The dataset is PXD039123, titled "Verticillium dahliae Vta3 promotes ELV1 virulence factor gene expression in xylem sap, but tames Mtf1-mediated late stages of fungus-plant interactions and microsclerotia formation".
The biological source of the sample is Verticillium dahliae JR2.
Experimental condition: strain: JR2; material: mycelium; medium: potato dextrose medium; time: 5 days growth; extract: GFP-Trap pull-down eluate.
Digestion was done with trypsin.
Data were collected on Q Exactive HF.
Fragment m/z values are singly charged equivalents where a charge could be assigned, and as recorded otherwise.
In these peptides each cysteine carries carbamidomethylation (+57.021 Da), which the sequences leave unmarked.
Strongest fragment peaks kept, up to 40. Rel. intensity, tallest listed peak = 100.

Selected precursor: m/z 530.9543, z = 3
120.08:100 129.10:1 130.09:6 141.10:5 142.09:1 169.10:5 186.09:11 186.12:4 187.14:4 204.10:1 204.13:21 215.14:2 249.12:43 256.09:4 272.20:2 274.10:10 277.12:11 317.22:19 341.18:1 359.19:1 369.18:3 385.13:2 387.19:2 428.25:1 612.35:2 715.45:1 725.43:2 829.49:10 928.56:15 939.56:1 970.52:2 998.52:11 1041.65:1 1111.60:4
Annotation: none
Leading candidate: unidentified
Neutral mass: 1589.841 Da